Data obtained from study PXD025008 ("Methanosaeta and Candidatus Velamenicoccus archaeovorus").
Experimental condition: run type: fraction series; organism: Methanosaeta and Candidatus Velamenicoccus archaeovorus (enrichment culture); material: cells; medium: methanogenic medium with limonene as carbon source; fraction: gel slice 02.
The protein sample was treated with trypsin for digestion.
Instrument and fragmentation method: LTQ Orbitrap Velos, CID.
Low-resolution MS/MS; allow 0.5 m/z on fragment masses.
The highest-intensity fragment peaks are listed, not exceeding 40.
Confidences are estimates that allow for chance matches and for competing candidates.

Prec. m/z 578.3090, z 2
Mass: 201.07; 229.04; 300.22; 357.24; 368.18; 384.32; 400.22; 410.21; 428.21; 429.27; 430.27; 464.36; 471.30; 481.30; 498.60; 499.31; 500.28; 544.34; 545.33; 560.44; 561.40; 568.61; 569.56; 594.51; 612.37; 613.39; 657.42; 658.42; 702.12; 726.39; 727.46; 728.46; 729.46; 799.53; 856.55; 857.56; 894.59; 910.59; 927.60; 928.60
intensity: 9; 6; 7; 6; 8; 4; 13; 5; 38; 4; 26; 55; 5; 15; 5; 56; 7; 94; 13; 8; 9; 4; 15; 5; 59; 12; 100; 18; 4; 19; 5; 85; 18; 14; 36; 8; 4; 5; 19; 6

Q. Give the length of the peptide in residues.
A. It has 12 residues.

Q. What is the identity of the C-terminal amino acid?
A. Arginine (R)

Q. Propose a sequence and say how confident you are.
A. DIAGAAINPASR (confidence 99%)

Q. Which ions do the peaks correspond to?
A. y4 (430.27), y5 (544.34), y6 (657.42), y7 (728.46), y8 (799.53), y9 (856.55), y10 (927.60), y10^2 (464.36), b2 (229.04), b3 (300.22), b4 (357.24), b5 (428.21), b6 (499.31), b7 (612.37), b8 (726.39), b10 (894.59), y10-NH3 (910.59), b5-H2O (410.21), b6-H2O (481.30), b7-H2O (594.51), a2 (201.07), a6 (471.30), a5 or y8^2 (400.22), parent-H2O^2 (569.56), b5 M+1 (429.27), b6 M+1 (500.28), y5 M+1 (545.33), b7 M+1 (613.39), y6 M+1 (658.42), b8 M+1 (727.46), y7 M+1 (729.46), y9 M+1 (857.56), y10 M+1 (928.60)

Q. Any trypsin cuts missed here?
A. No, none.

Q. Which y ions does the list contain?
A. y4, y5, y6, y7, y8, y9 and y10.

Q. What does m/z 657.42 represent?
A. m/z 657.42 is labelled y6, which refers to the last 6 residues (INPASR), charge 1+.

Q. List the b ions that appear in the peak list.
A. b2, b3, b4, b5, b6, b7, b8 and b10.